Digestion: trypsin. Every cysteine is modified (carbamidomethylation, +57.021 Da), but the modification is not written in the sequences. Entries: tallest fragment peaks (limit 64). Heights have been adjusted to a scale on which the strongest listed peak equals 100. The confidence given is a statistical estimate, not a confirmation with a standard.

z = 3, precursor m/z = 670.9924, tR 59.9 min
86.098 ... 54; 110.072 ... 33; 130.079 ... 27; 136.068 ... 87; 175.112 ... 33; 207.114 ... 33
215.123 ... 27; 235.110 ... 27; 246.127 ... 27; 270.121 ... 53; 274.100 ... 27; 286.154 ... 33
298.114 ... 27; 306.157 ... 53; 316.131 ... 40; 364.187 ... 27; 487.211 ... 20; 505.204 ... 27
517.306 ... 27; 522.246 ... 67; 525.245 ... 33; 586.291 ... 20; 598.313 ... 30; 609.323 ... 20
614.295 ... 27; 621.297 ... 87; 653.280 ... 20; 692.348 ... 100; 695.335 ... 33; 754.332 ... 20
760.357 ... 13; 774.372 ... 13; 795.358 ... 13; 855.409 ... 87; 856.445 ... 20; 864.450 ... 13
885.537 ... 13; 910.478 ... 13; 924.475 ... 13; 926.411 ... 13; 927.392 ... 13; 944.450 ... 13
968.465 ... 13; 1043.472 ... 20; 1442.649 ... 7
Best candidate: EWVQAVTDGGLYAVSEMR (99%)
Precursor error: +1.8 ppm; Backbone bonds with an ion: 9 of 17; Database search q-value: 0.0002; Residues the ladder does not order: E1-W2, V3-A5, V6-G10, S15-E16
Annotated peaks: 86.098 is imm(L/I), 175.112 is y1, 207.114 is internal YA-CO, 235.110 is internal YA, 274.100 is internal TDG, 286.154 is internal WV, 298.114 is b2-H2O, 306.157 is y2, 316.131 is b2, 505.204 is y4-NH3, 522.246 is y4, 525.245 is b4-H2O, 586.291 is a5, 614.295 is b5, 621.297 is y5, 692.348 is y6, 695.335 is b6-H2O, 855.409 is y7, 968.465 is y8, 1043.472 is b10